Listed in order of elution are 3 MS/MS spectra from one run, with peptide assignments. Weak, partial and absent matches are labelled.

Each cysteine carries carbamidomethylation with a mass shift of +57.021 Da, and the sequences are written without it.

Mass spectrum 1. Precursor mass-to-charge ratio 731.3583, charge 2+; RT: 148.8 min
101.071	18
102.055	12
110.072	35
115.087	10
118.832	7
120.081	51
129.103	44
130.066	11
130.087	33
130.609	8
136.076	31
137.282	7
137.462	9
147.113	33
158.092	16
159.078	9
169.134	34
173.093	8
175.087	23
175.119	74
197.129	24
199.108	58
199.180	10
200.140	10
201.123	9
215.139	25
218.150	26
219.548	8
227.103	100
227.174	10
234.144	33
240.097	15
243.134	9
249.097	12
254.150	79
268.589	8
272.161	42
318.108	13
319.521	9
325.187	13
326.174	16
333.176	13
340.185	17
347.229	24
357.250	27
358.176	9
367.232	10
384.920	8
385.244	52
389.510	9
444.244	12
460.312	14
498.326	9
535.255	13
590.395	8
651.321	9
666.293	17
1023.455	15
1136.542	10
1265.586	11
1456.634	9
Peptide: VPELTQQM[Oxidation]WDAK
Assignment confidence: about even
Other possibilities: VPELTQQMW[Oxidation]DAK (about even)
Taxon: Chlamydomonas reinhardtii
Fragment assignments under the best match: Imm-Q = 101.071, Imm-E = 102.055, y1-H2O = 129.103, y1-NH3 = 130.087, y1 = 147.113, a2 = 169.134, b2 = 197.129, y2-H2O = 200.140, y2-NH3 = 201.123, y2 = 218.150, b3 = 326.174, y3 = 333.176, y5 = 666.293, y8 = 1023.455, y9 = 1136.542, y10 = 1265.586

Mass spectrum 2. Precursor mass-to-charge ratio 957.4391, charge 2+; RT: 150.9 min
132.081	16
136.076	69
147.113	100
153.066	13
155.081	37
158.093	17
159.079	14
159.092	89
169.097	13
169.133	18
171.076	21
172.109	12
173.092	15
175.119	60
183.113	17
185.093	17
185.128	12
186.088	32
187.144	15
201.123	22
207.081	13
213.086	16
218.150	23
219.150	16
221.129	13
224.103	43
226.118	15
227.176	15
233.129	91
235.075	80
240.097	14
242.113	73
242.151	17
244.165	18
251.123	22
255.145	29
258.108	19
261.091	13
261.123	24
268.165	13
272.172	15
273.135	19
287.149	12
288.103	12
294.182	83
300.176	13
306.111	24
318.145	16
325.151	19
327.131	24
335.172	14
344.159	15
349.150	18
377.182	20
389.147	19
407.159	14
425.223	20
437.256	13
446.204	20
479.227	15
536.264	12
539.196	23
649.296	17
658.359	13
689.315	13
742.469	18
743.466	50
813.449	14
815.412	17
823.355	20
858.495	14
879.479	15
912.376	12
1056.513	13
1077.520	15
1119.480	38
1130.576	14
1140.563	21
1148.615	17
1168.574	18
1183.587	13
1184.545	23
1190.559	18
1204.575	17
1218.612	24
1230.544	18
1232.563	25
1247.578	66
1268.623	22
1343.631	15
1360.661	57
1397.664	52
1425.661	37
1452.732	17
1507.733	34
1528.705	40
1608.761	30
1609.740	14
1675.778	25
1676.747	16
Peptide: none found

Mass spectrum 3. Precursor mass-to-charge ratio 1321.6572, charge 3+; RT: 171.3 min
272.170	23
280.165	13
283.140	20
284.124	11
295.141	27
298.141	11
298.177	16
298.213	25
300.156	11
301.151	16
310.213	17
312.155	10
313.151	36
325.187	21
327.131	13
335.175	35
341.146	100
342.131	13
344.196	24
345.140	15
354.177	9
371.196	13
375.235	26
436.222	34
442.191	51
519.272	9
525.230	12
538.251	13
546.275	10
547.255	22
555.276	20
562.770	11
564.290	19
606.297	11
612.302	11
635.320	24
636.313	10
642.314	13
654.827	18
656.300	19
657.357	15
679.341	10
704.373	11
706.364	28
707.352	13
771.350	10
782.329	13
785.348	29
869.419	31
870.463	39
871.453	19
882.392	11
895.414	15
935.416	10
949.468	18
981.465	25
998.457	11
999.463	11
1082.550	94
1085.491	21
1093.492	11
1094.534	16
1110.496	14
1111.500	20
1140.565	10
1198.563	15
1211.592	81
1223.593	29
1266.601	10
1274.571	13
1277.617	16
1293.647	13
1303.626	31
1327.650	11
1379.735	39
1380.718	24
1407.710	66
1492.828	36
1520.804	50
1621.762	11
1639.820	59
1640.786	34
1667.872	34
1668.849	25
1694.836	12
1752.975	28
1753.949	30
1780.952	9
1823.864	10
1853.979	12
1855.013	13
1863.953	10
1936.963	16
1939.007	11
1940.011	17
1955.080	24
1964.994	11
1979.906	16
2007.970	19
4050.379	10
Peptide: ALIEGETRPDEPVLFITTPGADPSQELSEYAAQTMGK selected as M+1
Assignment confidence: almost certain
Other possibilities: none found
Molecular formula: C173H273N43O61S; Calculated mass: 3960.9303 Da; Cleavages seen: 19 of 36
Fragment assignments: internal AQT-H2O = 283.140, internal ADP = 284.124, internal PSQ-H2O = 295.141, b3 = 298.213, internal IEG = 300.156, internal AQT = 301.151, internal PVL = 310.213, internal PSQ = 313.151, internal SQE-H2O = 327.131, y3 = 335.175, internal PGAD = 341.146, internal PDE = 342.131, internal SQE = 345.140, internal QEL = 371.196, y4 = 436.222, internal PSQE = 442.191, internal PGADPS = 525.230, internal PDEPV = 538.251, y5-H2O = 546.275, y5-NH3 = 547.255, internal PSQEL = 555.276, y5 = 564.290, b11 2+ = 606.297, y6 = 635.320, internal PSQELS = 642.314, b12 2+ = 654.827, b13 2+ = 704.373, y7 = 706.364, y8 = 869.419, b8 = 870.463, y19-H2O 2+ = 981.465, y9 = 998.457, y9 isotope = 999.463, b10 = 1082.550, y10 = 1085.491, y11 = 1198.563, b11 = 1211.592, y25 2+ = 1327.650, b13 = 1407.710, b14 = 1520.804, y15-H2O = 1621.762, b15 = 1667.872, b16 = 1780.952, y34-H2O 2+ = 1823.864, b17-H2O = 1863.953, y36-H2O 2+ = 1936.963, y19 = 1979.906

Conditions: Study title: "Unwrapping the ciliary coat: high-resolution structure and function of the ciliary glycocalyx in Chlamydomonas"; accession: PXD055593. Sample origin: Chlamydomonas reinhardtii. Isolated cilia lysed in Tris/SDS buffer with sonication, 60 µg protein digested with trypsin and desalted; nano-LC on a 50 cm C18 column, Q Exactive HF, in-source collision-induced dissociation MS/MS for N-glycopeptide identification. Sample details: strain: M32; genotype: wild type; material: isolated cilia. The protease here was trypsin. The peptide ions were fragmented by HCD; the mass spectrometer was Q Exactive HF.